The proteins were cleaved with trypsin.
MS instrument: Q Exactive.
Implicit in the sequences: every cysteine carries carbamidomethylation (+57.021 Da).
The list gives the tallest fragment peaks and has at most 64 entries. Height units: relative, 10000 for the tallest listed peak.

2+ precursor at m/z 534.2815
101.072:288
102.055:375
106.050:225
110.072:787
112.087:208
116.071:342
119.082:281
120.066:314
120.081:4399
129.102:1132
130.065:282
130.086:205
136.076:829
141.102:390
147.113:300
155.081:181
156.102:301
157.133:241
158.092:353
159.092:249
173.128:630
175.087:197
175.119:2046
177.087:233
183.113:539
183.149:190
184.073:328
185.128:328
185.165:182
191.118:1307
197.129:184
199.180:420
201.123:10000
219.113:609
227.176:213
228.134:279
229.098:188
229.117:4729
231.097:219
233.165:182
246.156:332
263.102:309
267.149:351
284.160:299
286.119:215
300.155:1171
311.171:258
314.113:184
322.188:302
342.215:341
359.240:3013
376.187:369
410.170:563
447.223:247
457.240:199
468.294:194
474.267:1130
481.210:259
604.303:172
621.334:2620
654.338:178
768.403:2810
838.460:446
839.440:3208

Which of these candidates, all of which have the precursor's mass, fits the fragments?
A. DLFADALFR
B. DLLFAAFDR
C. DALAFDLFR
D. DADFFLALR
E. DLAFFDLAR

DLAFFDLAR, labeled E. b and y ion matches: 8 for A, 3 for B, 4 for C, 2 for D and 11 for E.

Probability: 0.99
Marked peaks: 175.119: y1, 246.156: y2, 359.240: y3, 474.267: y4, 621.334: y5, 311.171: y5++, 768.403: y6, 839.440: y7, 229.117: b2, 300.155: b3, 447.223: b4, 158.092: y1-NH3, 342.215: y3-NH3, 457.240: y4-NH3, 604.303: y5-NH3, 201.123: a2, 157.133: int LA-CO, 185.128: int LA, 191.118: int AF-CO, 219.113: int AF, 263.102: int FD, 376.187: int FDL, 410.170: int FFD, 481.210: int AFFD, 112.087: imm(R-NH3), 120.081: imm(F)